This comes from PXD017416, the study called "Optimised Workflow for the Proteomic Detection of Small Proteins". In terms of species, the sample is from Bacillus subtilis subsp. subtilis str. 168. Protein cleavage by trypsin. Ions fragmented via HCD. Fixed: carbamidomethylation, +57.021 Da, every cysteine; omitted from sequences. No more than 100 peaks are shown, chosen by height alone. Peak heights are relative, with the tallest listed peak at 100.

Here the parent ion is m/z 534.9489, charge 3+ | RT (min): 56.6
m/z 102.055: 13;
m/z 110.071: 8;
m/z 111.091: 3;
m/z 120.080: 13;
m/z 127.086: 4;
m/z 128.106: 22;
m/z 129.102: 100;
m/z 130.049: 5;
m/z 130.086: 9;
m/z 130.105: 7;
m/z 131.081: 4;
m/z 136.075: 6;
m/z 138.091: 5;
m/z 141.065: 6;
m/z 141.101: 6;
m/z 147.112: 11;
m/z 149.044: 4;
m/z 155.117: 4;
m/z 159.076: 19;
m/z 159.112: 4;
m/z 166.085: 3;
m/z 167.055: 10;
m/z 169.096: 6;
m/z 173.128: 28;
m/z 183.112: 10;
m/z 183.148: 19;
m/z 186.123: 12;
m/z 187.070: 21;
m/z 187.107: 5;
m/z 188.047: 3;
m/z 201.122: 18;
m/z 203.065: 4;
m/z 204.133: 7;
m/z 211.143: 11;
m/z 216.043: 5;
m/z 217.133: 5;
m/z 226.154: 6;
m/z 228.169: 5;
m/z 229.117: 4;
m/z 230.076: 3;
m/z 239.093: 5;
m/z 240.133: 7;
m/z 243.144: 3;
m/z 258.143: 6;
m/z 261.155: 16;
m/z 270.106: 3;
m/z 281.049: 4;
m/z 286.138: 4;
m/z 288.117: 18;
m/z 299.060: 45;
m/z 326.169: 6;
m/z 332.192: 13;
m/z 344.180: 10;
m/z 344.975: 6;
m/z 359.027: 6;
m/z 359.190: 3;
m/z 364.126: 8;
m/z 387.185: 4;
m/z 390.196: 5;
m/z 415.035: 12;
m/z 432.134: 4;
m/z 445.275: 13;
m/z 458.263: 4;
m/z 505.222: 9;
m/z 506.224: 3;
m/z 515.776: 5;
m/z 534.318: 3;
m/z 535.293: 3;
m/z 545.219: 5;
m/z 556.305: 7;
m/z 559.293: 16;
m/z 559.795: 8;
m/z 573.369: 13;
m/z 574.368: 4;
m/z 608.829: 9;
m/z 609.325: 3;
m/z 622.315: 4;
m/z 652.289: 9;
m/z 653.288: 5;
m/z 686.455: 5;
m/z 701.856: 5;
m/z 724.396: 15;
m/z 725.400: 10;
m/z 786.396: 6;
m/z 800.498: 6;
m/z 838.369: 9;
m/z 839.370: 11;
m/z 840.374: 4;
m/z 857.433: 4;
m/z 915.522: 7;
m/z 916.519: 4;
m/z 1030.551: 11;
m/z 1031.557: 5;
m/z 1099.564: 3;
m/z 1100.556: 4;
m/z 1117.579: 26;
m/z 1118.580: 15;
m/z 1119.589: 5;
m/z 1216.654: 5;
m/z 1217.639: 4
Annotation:
ion	m/z
y1	147.11
y2	204.13
y3	261.16
y3(2+)	131.08
y4	332.19
y5	445.28
y6	573.37
y7	686.46
y8	800.50
y9	915.52
y9(2+)	458.26
y10	1030.55
y10(2+)	515.78
y11	1117.58
y11(2+)	559.29
y12	1216.65
y12(2+)	608.83
y14(2+)	701.86
b2	201.12
b3	258.14
b4	387.19
y1-H2O	129.10
y1-NH3	130.09
y2-H2O	186.12
y2-NH3	187.11
y3-H2O	243.14
y11-H2O	1099.56
y11-NH3	1100.56
b2-H2O	183.11
b3-H2O	240.13
a2	173.13
a4	359.19
int. TGE-H2O	270.11
int. GEV	286.14
int. TGE	288.12
int. SDDN	432.13
imm E	102.06
y1-H2O+i	130.11
y11(2+)+i	559.80
y6+i	574.37
y12(2+)+i	609.33
y9+i	916.52
y10+i	1031.56
y11+i	1118.58
y11+2i	1119.59
Peptide matches: {"VTGEVSDDNLKLAGGK": "99%"}
Modified residues: none | Theoretical neutral mass: 1601.8261 Da | Precursor error: -0.7 ppm | Intensity explained: 53% | Cleavages seen: 14 of 15 | Source protein: Transition state regulatory protein AbrB (abrB, P08874) | Organism: Bacillus subtilis | Observed mass: 1601.825 Da | Cleavage: one end was not made by the enzyme | Residues the ladder does not order: V1-T2